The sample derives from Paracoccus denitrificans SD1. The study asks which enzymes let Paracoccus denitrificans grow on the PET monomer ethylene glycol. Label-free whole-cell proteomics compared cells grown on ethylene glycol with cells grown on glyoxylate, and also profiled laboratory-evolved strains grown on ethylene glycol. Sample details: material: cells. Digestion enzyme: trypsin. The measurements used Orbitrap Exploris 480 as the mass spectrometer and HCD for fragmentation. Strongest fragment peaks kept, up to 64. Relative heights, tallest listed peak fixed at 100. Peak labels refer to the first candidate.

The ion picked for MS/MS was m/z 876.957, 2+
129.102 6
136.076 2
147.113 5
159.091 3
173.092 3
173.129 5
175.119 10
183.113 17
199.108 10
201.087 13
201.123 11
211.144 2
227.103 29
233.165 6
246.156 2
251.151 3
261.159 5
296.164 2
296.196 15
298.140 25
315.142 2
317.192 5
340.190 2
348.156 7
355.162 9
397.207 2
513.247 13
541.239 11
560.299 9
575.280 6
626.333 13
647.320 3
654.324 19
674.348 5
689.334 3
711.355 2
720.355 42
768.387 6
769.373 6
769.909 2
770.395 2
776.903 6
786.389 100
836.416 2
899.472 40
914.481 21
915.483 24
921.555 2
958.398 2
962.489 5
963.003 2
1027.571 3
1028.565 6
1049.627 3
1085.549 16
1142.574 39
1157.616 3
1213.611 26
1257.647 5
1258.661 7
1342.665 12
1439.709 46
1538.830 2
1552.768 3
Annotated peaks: 175.119 y1; 246.156 y2; 317.192 y3; 560.299 y5; 689.334 y6; 786.389 y7; 899.472 y8; 1085.549 y9; 1142.574 y10; 1213.611 y11; 1342.665 y12; 1439.709 y13; 720.355 y13++; 776.903 y14++; 201.123 b2; 768.387 y7-H2O; 711.355 y13-H2O++; 183.113 b2-H2O; 296.196 b3-H2O; 173.129 a2; 199.108 PE-CO internal; 211.144 LP internal; 227.103 PE internal; 298.140 PEA internal; 340.190 LPE internal; 355.162 PEAG internal; 397.207 LPEG internal; 541.239 PEAGW internal; 654.324 PEAGWL internal; 159.091 imm(W)
Assignment: VTLPEAGWLPEGWAAR [99%]
PTMs: none
Chemical formula: C82H121N21O22
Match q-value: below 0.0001
Protein: 16S rRNA m(2)G 1207 methyltransferase (Pden_1755, A1B2V8)
Neutral mass: 1751.899 Da
Order taken from the database: V1-T2, G12-W13
Likely interfering peptide: AEFFTELPGIEEEIK (2+, m/z 876.44): 147.113 y1; 201.087 b2; 348.156 b3; 647.320 y5; 914.481 y8; 1027.571 y9